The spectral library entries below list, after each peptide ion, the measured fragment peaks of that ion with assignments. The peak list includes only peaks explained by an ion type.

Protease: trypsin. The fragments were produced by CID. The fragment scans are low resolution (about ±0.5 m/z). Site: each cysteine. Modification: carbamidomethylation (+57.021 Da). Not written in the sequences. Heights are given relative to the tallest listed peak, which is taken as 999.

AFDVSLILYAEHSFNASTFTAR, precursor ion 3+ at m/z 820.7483
334.26(60) (b3)
494.34(102) (y4)
595.39(118) (y5)
615.36(57) (b6-H2O)
633.34(86) (b6)
664.46(50) (y6-H2O)
682.36(320) (y6)
683.33(86) (y6 M+1)
684.35(145) (y12(2+))
831.58(77) (a8)
854.59(241) (b15(2+))
858.15(431) (y15(2+))
859.64(159) (b8)
867.44(323) (y8)
868.56(111) (y8 M+1)
890.18(999) (b16(2+))
914.75(507) (y16(2+))
933.59(129) (b17(2+))
971.21(166) (y17(2+))
975.10(238) (b18-H2O(2+))
996.57(101) (y9-H2O)
1014.76(718) (y18(2+))
1022.55(169) (b9)
1023.67(51) (b9 M+1)
1057.72(79) (b19(2+))
1064.11(155) (y19(2+))
1093.61(64) (b10)
1101.50(116) (y10)
1108.29(158) (b20(2+))
1121.83(537) (y20(2+))
Probability: 99%

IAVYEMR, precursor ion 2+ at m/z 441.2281
157.18(88) (a2 or y1-H2O)
175.19(46) (y1)
185.18(210) (b2)
284.28(87) (b3)
288.25(55) (y2-H2O)
306.26(83) (y2)
349.36(138) (y5(2+))
576.22(22) (b5)
598.28(575) (y4)
599.35(26) (y4 M+1)
697.37(999) (y5)
698.40(49) (y5 M+1)
768.42(173) (y6)
Probability: 90%

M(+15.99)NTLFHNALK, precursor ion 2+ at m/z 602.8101
262.18(157) (b2)
331.39(74) (y3)
345.25(121) (b3-H2O)
363.28(141) (b3)
365.41(79) (y6(2+))
428.40(88) (y4-NH3)
445.39(358) (y4)
458.31(109) (b4-H2O)
463.52(539) (y8-H2O(2+))
472.45(197) (y8(2+))
473.39(512) (b8(2+))
623.35(307) (b5)
729.47(999) (y6)
730.48(318) (y6 M+1)
760.40(111) (b6)
842.56(538) (y7)
843.54(242) (y7 M+1)
925.61(88) (y8-H2O)
943.57(310) (y8)
944.61(148) (y8 M+1)
1041.53(88) (b9-NH3)
1057.60(71) (y9)
1058.58(300) (b9)
1059.57(161) (b9 M+1)
Probability: 99%